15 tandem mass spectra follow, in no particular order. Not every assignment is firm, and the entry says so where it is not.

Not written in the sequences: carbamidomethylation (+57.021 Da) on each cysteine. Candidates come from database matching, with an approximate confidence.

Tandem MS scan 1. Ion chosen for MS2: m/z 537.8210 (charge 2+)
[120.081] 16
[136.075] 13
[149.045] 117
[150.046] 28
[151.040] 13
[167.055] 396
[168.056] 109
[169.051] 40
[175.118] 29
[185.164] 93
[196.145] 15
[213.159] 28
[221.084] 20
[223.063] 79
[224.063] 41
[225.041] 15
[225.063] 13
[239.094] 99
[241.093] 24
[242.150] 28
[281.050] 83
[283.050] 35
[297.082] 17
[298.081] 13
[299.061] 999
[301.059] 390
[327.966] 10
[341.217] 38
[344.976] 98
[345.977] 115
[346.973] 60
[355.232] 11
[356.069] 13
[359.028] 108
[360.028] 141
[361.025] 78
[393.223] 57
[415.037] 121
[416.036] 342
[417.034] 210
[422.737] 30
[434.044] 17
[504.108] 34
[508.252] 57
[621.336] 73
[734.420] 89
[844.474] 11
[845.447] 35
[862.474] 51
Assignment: VLQLIN[Deamidated]AFR, fairly high, 90%
Share of listed intensity explained: 12%
Stretches of unproven order: V1-L2, A7-F8
Matched peaks:
175.12: y1
393.22: y3
508.25: y4
621.34: y5
734.42: y6
862.47: y7
213.16: b2
341.22: b3
845.45: y7-NH3
185.16: a2
120.08: imm(F)

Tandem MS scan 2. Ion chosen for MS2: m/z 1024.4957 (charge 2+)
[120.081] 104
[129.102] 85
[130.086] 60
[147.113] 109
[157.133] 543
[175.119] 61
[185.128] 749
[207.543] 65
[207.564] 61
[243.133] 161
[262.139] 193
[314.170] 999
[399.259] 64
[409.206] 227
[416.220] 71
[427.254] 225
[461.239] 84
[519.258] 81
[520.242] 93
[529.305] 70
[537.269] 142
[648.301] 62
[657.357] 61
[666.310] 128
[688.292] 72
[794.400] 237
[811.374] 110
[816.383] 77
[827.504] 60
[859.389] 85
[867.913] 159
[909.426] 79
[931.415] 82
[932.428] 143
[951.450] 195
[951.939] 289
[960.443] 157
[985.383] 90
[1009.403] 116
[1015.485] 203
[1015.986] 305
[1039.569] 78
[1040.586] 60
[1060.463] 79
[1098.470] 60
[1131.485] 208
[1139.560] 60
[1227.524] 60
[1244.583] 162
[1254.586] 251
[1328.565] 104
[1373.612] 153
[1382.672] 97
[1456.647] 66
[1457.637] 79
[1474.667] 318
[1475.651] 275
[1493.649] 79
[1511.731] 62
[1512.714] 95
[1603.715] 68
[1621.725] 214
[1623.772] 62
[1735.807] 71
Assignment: ALELFTEIAEDKEQFDK with a sodium ion in place of a proton (+21.982 Da); the site is not settled, fairly high, 90%
Matched peaks:
147.11: y1
262.14: y2
409.21: y3
537.27: y4
666.31: y5
794.40: y6
909.43: y7
1060.46: y8
1131.49: y9
1244.58: y10
1373.61: y11
1474.67: y12
1621.73: y13
811.37: y13++
867.91: y14++
932.43: y15++
185.13: b2
314.17: b3
427.25: b4
1139.56: b10
1254.59: b11
1382.67: b12
1511.73: b13
951.45: b16++
129.10: y1-H2O
130.09: y1-NH3
519.26: y4-H2O
520.24: y4-NH3
648.30: y5-H2O
1456.65: y12-H2O
1457.64: y12-NH3
1603.72: y13-H2O
859.39: y14-NH3++
657.36: b6-H2O
157.13: a2
399.26: a4
1015.49: precursor-H2O++
1015.99: precursor-NH3++
243.13: int. LE
120.08: imm(F)

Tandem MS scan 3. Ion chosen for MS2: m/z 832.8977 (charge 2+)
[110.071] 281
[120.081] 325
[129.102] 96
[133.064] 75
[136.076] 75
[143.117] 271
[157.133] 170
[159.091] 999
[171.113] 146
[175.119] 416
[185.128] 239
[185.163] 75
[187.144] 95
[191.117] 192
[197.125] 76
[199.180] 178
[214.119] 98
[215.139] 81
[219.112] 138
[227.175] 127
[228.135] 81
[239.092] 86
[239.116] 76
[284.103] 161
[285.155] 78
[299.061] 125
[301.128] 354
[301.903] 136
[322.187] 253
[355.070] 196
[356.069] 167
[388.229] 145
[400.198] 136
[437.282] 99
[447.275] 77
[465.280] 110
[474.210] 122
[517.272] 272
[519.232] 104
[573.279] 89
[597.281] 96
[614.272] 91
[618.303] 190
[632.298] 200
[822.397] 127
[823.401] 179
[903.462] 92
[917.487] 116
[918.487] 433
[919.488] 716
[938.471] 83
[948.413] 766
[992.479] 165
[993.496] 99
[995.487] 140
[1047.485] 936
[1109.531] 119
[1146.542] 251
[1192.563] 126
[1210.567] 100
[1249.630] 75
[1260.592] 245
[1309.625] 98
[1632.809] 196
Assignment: AFWNVVNW[Oxidation]DEAAAR, medium, 75%
Matched peaks:
175.12: y1
388.23: y4
517.27: y5
632.30: y6
948.41: y8
1047.49: y9
1146.54: y10
1260.59: y11
219.11: b2
519.23: b4
618.30: b5
191.12: a2
214.12: int. NV
301.13: int. WN
400.20: int. WNV
120.08: imm(F)
159.09: imm(W)

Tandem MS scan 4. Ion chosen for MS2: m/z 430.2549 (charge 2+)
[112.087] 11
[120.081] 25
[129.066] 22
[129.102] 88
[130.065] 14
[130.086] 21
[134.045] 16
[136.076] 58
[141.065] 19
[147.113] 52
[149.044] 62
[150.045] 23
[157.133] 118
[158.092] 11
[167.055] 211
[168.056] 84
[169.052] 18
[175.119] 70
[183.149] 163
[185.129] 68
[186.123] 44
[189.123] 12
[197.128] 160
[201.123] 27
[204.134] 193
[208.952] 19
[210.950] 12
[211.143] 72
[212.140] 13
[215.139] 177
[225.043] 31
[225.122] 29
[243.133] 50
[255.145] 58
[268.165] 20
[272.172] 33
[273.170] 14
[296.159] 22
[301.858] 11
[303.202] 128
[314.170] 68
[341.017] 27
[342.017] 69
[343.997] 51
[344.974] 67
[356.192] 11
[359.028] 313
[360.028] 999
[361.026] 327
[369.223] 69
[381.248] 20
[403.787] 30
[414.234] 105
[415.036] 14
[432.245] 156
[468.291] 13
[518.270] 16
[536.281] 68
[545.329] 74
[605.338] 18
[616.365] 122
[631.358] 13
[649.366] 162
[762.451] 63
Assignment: PLLYTPR, fairly high, 90%
Share of listed intensity explained: 16%
Stretches of unproven order: Y4-T5
Matched peaks:
175.12: y1
272.17: y2
536.28: y4
649.37: y5
762.45: y6
211.14: b2
158.09: y1-NH3
255.15: y2-NH3
356.19: y3-NH3
518.27: y4-H2O
631.36: y5-H2O
183.15: a2
112.09: imm(R-NH3)
136.08: imm(Y)
Apparently also in the isolation window: ELAIEVGK/2 at m/z 429.75, with y1 147.11, y2 204.13, b2 243.13, y3 303.20, b3 314.17, y4 432.25, y5 545.33, y6 616.37

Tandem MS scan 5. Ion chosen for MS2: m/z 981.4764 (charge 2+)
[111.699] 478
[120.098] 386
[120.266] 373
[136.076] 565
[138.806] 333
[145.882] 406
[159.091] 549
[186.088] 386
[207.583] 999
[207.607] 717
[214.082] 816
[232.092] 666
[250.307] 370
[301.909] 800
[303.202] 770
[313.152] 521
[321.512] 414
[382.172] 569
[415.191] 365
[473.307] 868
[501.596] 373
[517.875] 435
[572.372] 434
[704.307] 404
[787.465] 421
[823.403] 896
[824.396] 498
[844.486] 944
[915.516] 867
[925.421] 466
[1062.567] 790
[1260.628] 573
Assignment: SGSVSFADM[Oxidation]FAGSQVGLGVK as its M+2 isotope, fairly high, 90%
Share of listed intensity explained: 34%
Stretches of unproven order: S1-S3, V4-F10, S13-Q14, G16-L17, G18-K20
Matched peaks:
303.20: y3
473.31: y5
572.37: y6
787.47: y8
844.49: y9
915.52: y10
232.09: b3
214.08: b3-H2O
313.15: b4-H2O

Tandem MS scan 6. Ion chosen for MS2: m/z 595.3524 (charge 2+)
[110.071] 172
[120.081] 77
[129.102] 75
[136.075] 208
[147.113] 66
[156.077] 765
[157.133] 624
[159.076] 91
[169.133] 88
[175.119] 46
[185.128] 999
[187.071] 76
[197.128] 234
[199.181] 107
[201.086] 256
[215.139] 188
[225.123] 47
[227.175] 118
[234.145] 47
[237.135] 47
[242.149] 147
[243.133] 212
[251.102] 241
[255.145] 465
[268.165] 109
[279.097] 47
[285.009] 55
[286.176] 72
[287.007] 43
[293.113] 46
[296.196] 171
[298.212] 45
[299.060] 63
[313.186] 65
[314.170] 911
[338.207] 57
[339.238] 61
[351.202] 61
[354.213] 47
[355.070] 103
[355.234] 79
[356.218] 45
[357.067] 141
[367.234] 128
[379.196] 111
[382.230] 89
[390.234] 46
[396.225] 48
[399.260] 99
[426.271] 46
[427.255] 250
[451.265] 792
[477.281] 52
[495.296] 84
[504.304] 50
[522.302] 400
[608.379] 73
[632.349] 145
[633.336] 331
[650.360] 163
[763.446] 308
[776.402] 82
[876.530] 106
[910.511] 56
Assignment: LAELLQAPVVH, high, 99%
Share of listed intensity explained: 79%
Stretches of unproven order: L1-A2
Matched peaks:
156.08: y1
255.15: y2
354.21: y3
451.27: y4
522.30: y5
650.36: y6
763.45: y7
382.23: y7++
876.53: y8
185.13: b2
314.17: b3
427.26: b4
237.14: y2-H2O
633.34: y6-NH3
157.13: a2
286.18: a3
399.26: a4
169.13: int. PV-CO
197.13: int. PV
199.18: int. LL-CO
201.09: int. AE
215.14: int. EL-CO
225.12: int. EL-H2O
227.18: int. LL
242.15: int. LQ
243.13: int. EL
268.17: int. APV
296.20: int. PVV
313.19: int. LQA
338.21: int. ELL-H2O
355.23: int. LLQ
356.22: int. ELL
367.23: int. APVV
396.23: int. QAPV
426.27: int. LLQA
110.07: imm(H)

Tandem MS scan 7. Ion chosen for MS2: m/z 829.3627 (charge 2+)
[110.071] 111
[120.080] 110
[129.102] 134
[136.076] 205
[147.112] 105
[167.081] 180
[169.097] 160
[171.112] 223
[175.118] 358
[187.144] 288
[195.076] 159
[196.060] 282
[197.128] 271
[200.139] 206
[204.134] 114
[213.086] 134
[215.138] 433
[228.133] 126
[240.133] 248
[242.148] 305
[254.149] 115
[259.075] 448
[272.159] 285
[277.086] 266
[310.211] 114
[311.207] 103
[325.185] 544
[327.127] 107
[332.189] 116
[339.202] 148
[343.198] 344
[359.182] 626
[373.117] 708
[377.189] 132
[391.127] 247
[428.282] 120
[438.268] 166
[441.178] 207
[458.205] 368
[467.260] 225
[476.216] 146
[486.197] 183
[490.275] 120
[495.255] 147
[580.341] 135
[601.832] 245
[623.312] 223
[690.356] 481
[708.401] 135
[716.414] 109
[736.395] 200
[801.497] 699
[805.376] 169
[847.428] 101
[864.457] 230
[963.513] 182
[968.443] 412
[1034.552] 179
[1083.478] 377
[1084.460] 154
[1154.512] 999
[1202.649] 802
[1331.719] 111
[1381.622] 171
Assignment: EM[Oxidation]NIADYDAELW[Oxidation]R, fairly high, 90%
Share of listed intensity explained: 39%
Stretches of unproven order: E1-M2, A9-E10
Matched peaks:
175.12: y1
377.19: y2
490.28: y3
690.36: y5
805.38: y6
968.44: y7
1083.48: y8
1154.51: y9
1381.62: y11
277.09: b2
391.13: b3
359.18: y2-H2O
476.22: y7-NH3++
213.09: b2-CH4SO
259.08: b2-H2O
327.13: b3-CH4SO
373.12: b3-H2O
486.20: b4-H2O
136.08: imm(Y)

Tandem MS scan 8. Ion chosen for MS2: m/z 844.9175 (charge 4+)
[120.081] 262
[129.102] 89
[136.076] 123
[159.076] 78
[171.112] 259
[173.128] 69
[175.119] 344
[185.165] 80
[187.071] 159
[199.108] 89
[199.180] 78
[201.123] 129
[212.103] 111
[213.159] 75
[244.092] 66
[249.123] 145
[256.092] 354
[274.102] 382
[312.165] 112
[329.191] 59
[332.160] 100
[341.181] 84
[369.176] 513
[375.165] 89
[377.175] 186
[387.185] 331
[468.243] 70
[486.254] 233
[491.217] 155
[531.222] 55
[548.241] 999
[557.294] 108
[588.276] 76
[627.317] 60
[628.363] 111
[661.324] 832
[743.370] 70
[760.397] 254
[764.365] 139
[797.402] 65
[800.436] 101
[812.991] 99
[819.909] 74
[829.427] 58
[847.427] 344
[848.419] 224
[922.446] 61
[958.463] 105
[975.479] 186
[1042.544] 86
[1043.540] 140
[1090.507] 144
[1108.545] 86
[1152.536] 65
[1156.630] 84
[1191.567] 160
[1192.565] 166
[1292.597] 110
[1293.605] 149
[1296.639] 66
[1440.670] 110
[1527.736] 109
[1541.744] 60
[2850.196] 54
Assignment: TMKLEGGKDASLVAGQ[Deamidated]TFTFTTDQSVIGNSDR as its M+1 isotope, low, 45%; or TMKLEGGKDASLVAGQTFTFTTDQSVIGNSDR as its M+2 isotope, low, 40%
The extra dalton could be deamidation or an isotope peak.
Matched peaks (top candidate):
175.12: y1
377.18: y3
491.22: y4
548.24: y5
661.32: y6
760.40: y7
847.43: y8
975.48: y9
1090.51: y10
1191.57: y11
1292.60: y12
531.22: y5-NH3
743.37: y7-NH3
829.43: y8-H2O
958.46: y9-NH3
1192.57: b23-NH3++
159.08: int. AS
171.11: int. VA
173.13: int. SL-CO
185.17: int. LV-CO
187.07: int. EG
201.12: int. SL
213.16: int. LV
244.09: int. DQ
249.12: int. TF
256.09: int. DAS-H2O
274.10: int. DAS
387.19: int. DASL
120.08: imm(F)
1293.61: y12 13C

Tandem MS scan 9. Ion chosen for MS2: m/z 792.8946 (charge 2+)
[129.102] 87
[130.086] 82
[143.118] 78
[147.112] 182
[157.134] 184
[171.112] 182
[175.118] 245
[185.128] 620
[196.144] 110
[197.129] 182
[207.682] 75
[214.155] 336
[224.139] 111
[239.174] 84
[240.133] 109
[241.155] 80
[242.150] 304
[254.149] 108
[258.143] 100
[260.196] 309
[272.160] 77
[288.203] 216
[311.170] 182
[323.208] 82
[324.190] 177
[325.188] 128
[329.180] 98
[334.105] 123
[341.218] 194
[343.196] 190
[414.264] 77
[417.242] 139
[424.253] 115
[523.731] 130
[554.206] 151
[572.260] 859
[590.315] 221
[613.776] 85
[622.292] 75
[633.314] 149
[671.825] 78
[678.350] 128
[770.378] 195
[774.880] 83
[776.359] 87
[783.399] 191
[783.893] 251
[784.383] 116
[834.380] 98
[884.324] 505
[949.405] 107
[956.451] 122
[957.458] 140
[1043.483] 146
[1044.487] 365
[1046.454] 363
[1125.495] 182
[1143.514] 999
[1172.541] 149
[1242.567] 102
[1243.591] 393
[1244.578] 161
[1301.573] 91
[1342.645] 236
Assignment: IAVGTPPDEDGSADLK, high, 99%
Share of listed intensity explained: 51%
Stretches of unproven order: I1-A2, E9-D10, G11-D14
Matched peaks:
147.11: y1
260.20: y2
590.32: y6
834.38: y8
949.41: y9
1046.45: y10
523.73: y10++
1143.51: y11
572.26: y11++
1244.58: y12
1301.57: y13
185.13: b2
341.22: b4
129.10: y1-H2O
130.09: y1-NH3
1125.50: y11-H2O
613.78: y12-H2O++
323.21: b4-H2O
424.25: b5-H2O
157.13: a2
783.89: precursor-H2O++
784.38: precursor-NH3++
143.12: int. AV-CO
171.11: int. AV
240.13: int. VGT-H2O
258.14: int. VGT
329.18: int. AVGT
554.21: int. PPDED

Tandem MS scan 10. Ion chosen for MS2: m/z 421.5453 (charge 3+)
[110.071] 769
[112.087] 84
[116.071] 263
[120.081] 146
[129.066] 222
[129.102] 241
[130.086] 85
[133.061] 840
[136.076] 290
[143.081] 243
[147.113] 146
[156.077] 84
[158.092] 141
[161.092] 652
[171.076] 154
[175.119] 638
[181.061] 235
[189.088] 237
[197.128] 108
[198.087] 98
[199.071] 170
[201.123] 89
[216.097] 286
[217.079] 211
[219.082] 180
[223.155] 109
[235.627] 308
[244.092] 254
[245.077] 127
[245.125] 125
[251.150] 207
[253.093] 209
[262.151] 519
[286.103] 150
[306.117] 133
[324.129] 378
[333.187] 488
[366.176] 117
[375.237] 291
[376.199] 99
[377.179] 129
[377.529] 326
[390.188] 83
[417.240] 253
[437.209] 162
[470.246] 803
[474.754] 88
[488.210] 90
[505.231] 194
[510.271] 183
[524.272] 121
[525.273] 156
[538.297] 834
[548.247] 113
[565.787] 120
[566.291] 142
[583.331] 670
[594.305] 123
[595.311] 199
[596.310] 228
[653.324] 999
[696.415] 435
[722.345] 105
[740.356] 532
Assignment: N[Deamidated]QADHLIHGTR, medium, 80%; or NQ[Deamidated]ADHLIHGTR, very low, 20%
The doubt is over which residue is modified.
Matched peaks (top candidate):
175.12: y1
333.19: y3
470.25: y4
235.63: y4++
583.33: y5
696.42: y6
417.24: y7++
474.75: y8++
510.27: y9++
244.09: b2
158.09: y1-NH3
565.79: y10-NH3++
216.10: a2
324.13: int. ADH
366.18: int. DHL
110.07: imm(H)
112.09: imm(R-NH3)
566.29: y10-NH3++ 13C

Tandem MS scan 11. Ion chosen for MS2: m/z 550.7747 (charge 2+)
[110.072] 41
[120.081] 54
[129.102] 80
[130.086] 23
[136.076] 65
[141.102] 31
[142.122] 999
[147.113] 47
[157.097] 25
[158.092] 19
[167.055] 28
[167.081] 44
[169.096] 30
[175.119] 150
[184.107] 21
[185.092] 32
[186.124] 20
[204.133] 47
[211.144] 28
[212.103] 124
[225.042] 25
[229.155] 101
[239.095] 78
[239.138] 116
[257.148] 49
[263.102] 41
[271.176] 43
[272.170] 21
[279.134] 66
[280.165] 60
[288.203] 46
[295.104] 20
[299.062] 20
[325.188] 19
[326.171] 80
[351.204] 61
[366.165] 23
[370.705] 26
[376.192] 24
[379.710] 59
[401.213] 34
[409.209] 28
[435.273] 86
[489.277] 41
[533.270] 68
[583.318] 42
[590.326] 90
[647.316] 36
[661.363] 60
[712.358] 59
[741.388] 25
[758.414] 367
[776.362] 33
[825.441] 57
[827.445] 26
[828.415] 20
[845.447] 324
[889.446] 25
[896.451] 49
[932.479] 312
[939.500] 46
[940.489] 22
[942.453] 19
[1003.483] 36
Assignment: PNLEVM[Oxidation]PER, fairly high, 85%
Share of listed intensity explained: 14%
Stretches of unproven order: V5-M6, P7-E8
Matched peaks:
175.12: y1
401.21: y3
647.32: y5
776.36: y6
889.45: y7
1003.48: y8
212.10: b2
325.19: b3
158.09: y1-NH3
583.32: y5-CH4SO
712.36: y6-CH4SO
825.44: y7-CH4SO
184.11: a2

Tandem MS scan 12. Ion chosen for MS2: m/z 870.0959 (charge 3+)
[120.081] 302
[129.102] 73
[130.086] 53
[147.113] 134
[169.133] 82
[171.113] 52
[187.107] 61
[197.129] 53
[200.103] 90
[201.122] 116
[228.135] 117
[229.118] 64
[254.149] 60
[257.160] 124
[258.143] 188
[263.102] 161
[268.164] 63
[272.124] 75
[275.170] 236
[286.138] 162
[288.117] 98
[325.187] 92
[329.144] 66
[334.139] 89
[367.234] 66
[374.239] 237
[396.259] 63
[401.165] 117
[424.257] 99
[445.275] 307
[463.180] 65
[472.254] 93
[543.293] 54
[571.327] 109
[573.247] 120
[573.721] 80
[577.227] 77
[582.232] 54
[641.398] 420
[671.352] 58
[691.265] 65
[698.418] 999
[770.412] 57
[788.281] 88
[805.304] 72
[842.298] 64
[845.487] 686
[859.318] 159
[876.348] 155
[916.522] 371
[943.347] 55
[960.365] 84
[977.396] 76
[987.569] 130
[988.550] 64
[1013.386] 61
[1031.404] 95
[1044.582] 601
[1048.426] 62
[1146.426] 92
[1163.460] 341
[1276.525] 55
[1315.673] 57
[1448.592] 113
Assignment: FDAEKNN[Deamidated]ATADIGDVGAAFGPVAVQK as its M+2 isotope, low, 45%; or FDAEKN[Deamidated]NATADIGDVGAAFGPVAVQK as its M+2 isotope, low, 40%
Matched peaks (top candidate):
147.11: y1
275.17: y2
374.24: y3
445.28: y4
641.40: y6
698.42: y7
845.49: y8
916.52: y9
987.57: y10
1044.58: y11
263.10: b2
334.14: b3
463.18: b4
129.10: y1-H2O
130.09: y1-NH3
257.16: y2-H2O
258.14: y2-NH3
169.13: int. PV-CO
171.11: int. IG
197.13: int. PV
200.10: int. GAA
201.12: int. DI-CO
228.14: int. VQ
229.12: int. DI
254.15: int. GPV
268.16: int. PVA
272.12: int. GDV
286.14: int. DIG
288.12: int. N[Deamidated]AT
325.19: int. GPVA
329.14: int. GDVG
367.23: int. PVAV
401.17: int. DIGD
120.08: imm(F)

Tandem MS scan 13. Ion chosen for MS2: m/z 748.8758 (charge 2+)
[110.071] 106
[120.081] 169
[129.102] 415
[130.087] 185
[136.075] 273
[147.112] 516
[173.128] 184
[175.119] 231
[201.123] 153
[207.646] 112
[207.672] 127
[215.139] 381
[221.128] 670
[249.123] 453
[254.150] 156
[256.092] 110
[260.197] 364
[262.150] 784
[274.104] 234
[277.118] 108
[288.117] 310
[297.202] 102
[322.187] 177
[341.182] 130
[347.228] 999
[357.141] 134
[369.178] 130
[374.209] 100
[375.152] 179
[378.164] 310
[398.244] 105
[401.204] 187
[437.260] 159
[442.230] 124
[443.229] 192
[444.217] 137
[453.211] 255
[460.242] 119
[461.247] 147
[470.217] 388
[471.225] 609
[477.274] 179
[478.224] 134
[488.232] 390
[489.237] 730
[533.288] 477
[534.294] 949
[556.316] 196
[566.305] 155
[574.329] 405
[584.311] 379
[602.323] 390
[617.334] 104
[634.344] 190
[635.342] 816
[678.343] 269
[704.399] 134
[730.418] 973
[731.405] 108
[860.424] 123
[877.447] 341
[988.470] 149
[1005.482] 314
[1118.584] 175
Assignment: TFELQQASITDSR as its M+1 isotope, high, 99%
Share of listed intensity explained: 21%
Stretches of unproven order: T1-F2, Q6-A7, S8-I9, T10-D11
Matched peaks:
175.12: y1
262.15: y2
478.22: y4
678.34: y6
877.45: y8
1005.48: y9
1118.58: y10
249.12: b2
378.16: b3
988.47: y9-NH3
221.13: a2
120.08: imm(F)

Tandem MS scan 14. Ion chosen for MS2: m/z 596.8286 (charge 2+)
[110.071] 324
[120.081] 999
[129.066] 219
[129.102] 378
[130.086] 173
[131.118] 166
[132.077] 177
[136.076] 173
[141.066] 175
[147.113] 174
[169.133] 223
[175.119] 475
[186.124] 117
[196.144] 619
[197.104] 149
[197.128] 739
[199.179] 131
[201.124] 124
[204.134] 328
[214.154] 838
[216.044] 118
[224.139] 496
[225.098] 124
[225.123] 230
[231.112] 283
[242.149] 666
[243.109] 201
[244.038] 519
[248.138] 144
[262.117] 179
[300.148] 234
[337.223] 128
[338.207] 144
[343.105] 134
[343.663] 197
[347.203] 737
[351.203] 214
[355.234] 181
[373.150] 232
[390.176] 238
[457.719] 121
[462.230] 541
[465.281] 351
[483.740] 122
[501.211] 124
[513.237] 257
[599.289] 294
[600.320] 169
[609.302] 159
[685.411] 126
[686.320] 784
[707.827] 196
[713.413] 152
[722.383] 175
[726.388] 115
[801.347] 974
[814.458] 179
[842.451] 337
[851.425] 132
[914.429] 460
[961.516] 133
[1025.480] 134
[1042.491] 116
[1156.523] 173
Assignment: GRW[Oxidation]IALEFGK, medium, 70%
Matched peaks:
147.11: y1
204.13: y2
351.20: y3
600.32: b5
713.41: b6
842.45: b7
129.10: y1-H2O
130.09: y1-NH3
186.12: y2-H2O
462.23: y4-H2O
961.52: y8-H2O
197.10: b2-NH3
685.41: a6
814.46: a7
120.08: imm(F)

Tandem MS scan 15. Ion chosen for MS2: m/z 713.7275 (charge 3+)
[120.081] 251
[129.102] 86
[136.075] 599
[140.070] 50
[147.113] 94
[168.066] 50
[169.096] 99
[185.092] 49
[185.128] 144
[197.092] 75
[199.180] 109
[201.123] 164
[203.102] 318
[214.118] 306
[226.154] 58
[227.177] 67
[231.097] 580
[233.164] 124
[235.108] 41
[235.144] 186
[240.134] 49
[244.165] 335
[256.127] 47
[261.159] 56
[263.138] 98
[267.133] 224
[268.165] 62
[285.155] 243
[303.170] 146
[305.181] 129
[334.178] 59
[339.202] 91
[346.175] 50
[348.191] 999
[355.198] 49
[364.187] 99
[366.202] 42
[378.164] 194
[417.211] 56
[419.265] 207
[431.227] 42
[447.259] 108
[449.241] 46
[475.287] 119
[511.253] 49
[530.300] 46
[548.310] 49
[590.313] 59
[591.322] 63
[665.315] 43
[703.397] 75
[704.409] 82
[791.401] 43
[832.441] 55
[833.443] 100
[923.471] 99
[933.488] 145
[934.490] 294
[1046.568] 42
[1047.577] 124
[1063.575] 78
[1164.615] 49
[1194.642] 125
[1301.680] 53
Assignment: VNAVSPAVVHTPIYEGFIPK as its M+1 isotope, fairly high, 90%
Share of listed intensity explained: 27%
Stretches of unproven order: V1-N2, V4-V9, P12-I18
Matched peaks:
147.11: y1
244.17: y2
1063.58: y9
1164.62: y10
1301.68: y11
214.12: b2
285.16: b3
129.10: y1-H2O
226.15: y2-H2O
197.09: b2-NH3
256.13: int. SPA
268.17: int. PAV
355.20: int. AVSP
120.08: imm(F)
136.08: imm(Y)

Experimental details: Protein digestion was performed with trypsin. Instrument: Q Exactive; fragmentation: HCD.